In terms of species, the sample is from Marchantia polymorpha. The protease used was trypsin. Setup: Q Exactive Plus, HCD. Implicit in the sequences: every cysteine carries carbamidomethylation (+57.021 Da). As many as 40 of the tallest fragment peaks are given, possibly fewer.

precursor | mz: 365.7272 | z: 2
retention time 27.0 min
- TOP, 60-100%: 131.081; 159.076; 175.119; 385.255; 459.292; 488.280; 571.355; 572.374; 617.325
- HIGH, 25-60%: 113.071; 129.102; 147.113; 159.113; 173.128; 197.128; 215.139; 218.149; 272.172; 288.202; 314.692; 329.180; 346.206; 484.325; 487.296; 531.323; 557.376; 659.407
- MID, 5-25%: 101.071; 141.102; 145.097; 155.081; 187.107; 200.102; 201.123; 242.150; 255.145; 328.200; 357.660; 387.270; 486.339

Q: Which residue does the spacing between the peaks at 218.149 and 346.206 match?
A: The match is glutamine (Q): gap 128.057, residue mass 128.059.

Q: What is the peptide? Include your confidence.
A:
1. ASLLQAK (0.99)

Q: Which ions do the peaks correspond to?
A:
101.071  Imm-Q
129.102  y1-H2O
131.081  a2
147.113  y1
159.076  b2
201.123  y2-NH3
218.149  y2
329.180  y3-NH3
346.206  y3
459.292  y4
572.374  y5
659.407  y6

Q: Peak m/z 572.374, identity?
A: m/z 572.374: y5, the last 5 residues (LLQAK), charge 1+.

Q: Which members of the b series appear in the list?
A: b2.